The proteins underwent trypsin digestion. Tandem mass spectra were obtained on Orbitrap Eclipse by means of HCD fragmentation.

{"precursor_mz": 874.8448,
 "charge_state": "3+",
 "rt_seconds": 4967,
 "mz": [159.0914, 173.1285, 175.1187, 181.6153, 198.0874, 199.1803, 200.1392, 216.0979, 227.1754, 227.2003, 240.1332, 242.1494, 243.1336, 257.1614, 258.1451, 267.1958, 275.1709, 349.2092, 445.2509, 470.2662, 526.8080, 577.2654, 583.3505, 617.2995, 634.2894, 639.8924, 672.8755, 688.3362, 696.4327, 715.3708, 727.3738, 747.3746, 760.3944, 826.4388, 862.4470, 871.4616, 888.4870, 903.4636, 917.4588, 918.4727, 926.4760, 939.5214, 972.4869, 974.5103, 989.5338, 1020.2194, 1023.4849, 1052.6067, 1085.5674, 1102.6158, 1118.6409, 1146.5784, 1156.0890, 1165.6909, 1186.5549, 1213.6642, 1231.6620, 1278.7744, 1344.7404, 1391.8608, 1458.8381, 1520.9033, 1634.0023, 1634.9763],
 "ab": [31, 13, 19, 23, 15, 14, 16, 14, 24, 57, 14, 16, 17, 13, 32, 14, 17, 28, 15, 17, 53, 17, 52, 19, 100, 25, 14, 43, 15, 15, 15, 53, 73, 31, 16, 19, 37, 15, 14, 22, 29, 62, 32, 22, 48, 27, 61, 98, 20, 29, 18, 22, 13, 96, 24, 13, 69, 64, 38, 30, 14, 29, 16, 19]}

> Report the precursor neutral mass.
(m/z − 1.00728) × 3 = 2621.513 Da.

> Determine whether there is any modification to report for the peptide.
No modifications to list.

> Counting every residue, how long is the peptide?
23 residues long.

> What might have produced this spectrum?
EVIRNDVLLLLIELTKGNSNIQK - 0.98

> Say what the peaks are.
y2 +QK at 275.1709; y7 at 760.3944; y8 +K at 888.4870; y9 +T at 989.5338; y10 +L at 1102.6158; y11 +E at 1231.6620; y12 +I at 1344.7404; y12^2 at 672.8755; b6 at 727.3738; b7 +V at 826.4388; b8 +L at 939.5214; b8^2 at 470.2662; b9 +L at 1052.6067; b9^2 at 526.8080; b10 +L at 1165.6909; b10^2 at 583.3505; b11 +L at 1278.7744; b11^2 at 639.8924; b12 +I at 1391.8608; b12^2 at 696.4327; b13 +E at 1520.9033; y2-H2O at 257.1614; y2-NH3 at 258.1451; y8-NH3 at 871.4616; int LL-CO at 199.1803; int LL at 227.1754; int IQ at 242.1494; int IE at 243.1336

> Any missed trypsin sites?
Missed cleavage count: 2; located after R4 and K16.

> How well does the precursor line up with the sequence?
Calculation gives m/z 874.8445, hence an error of +0.4 ppm.

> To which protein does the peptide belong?
General vesicular transport factor p115 (p115, Q9W3N6), residues 183 to 205.

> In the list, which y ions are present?
y2, y7, y8, y9, y10, y11 and y12.